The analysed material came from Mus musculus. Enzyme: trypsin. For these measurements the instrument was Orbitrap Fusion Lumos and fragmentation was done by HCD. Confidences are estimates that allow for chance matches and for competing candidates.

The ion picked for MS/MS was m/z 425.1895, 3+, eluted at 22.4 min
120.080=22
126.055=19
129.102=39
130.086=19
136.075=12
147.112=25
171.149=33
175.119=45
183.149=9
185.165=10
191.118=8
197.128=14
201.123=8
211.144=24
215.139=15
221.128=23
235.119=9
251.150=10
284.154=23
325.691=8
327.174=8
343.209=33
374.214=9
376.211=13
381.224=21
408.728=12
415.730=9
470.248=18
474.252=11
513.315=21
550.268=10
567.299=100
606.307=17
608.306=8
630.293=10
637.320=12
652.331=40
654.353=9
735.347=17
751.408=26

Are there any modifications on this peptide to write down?
Yes. Reportable: phosphorylation on S4.

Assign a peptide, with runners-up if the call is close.
NNMS(ph)PHGIPAR
Match probability: 0.99

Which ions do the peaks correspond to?
175.119 (y1) | 343.209 (y3) | 513.315 (y5) | 408.728 (y8-H3PO4++) | 474.252 (y9-H3PO4++) | 374.214 (y7++) | 325.691 (y6++)